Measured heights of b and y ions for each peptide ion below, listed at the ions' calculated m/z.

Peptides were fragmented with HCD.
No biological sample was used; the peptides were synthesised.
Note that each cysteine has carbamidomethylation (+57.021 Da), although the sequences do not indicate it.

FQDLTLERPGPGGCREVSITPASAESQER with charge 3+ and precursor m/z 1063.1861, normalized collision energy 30
175.119	85	y1
276.134	27	b2
391.161	51	b3
519.252	66	y4
648.295	21	y5
877.401	21	y8
907.436	24	b16^2
974.454	81	y9
1000.486	31	b18^2
1003.521	50	b8
1044.492	24	y20^2
1075.501	45	y10
1093.019	100	y21^2
1188.585	25	y11
1235.591	21	y23^2
1275.618	35	y12
1335.153	67	b25^2
1503.729	20	y14

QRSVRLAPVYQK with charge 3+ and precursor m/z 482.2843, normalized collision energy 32
147.113	22	y1
275.171	5	y2
285.167	2	b2
314.188	6	b5^2
317.682	1	y5^2
370.730	1	b6^2
406.248	25	b7^2
438.235	4	y3
454.775	7	b8^2
471.267	2	b4
504.309	100	b9^2
537.303	1	y4
580.843	1	y10^2
585.841	93	b10^2
627.369	6	b5
634.356	5	y5
649.870	46	b11^2
705.393	1	y6
1007.611	2	b9
1170.674	1	b10

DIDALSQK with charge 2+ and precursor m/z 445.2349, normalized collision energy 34
147.113	15	y1
229.118	28	b2
275.171	19	y2
344.145	17	b3
362.203	70	y3
415.182	4	b4
475.287	23	y4
546.325	29	y5
661.352	100	y6
774.436	1	y7

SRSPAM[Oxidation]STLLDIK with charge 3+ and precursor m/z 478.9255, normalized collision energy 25
147.113	14	y1
214.616	3	b4^2
244.140	2	b2
250.135	7	b5^2
260.197	51	y2
301.200	2	y5^2
323.652	52	b6^2
331.172	3	b3
367.169	6	b7^2
375.224	11	y3
417.692	2	b8^2
468.757	3	y8^2
474.234	2	b9^2
488.308	30	y4
499.262	100	b5
596.318	9	y11^2
601.392	48	y5
646.298	23	b6
702.440	22	y6
733.330	3	b7
789.472	63	y7
834.377	6	b8
936.507	3	y8
947.461	3	b9

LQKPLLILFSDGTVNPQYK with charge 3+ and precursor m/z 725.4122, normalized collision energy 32
147.113	10	y1
242.150	26	b2
310.176	21	y2
347.237	5	b6^2
370.245	5	b3
374.703	1	y6^2
403.779	13	b7^2
438.235	4	y3
460.321	7	b8^2
467.298	1	b4
533.855	2	b9^2
535.287	100	y4
577.371	1	b10^2
580.382	5	b5
628.301	1	y11^2
634.884	1	b11^2
649.330	48	y5
693.466	34	b6
748.399	27	y6
806.550	58	b7
849.446	14	y7
906.468	35	y8
919.634	25	b8
967.043	1	y17^2
1021.495	28	y9
1066.702	4	b9
1108.527	42	y10
1153.734	1	b10
1255.595	17	y11
1268.761	1	b11
1325.783	1	b12
1368.679	4	y12
1481.763	1	y13